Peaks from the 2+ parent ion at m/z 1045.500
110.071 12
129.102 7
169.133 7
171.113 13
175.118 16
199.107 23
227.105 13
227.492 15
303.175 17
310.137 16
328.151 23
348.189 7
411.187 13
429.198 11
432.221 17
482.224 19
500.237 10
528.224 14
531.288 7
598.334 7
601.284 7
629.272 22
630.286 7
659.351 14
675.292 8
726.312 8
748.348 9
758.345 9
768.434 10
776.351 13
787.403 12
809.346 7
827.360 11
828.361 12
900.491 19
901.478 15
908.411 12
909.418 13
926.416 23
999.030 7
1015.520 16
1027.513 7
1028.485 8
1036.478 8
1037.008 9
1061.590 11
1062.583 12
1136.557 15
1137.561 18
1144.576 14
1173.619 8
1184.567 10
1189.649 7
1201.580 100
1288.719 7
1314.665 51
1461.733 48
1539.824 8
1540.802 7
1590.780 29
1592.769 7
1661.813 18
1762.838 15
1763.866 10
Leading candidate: TPETAEFLGEDLQQVEQR
Match probability: 0.99
PTMs: none | Species: Bos taurus | Precursor neutral mass: 2088.985 Da | Stretches of unproven order: T1-P2
Labelled peaks: 175.118 (y1), 303.175 (y2), 432.221 (y3), 531.288 (y4), 659.351 (y5), 787.403 (y6), 900.491 (y7), 1015.520 (y8), 1144.576 (y9), 1201.580 (y10), 601.284 (y10^2), 1314.665 (y11), 1461.733 (y12), 1590.780 (y13), 1661.813 (y14), 1762.838 (y15), 199.107 (b2), 328.151 (b3), 429.198 (b4), 500.237 (b5), 629.272 (b6), 776.351 (b7), 1184.567 (y10-NH3), 310.137 (b3-H2O), 411.187 (b4-H2O), 482.224 (b5-H2O), 758.345 (b7-H2O), 171.113 (a2), 748.348 (a7), 1037.008 (prec-NH3^2), 227.105 (int PE)

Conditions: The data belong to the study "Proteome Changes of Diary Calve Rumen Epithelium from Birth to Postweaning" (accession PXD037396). Species: Bos taurus. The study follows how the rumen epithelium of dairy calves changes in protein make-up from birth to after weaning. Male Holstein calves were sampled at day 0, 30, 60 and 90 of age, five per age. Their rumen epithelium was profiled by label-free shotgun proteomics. Sample conditions: strain: Holstein; material: rumen epithelium. The digest was prepared with trypsin. For these measurements the instrument was Q Exactive HF and fragmentation was done by HCD.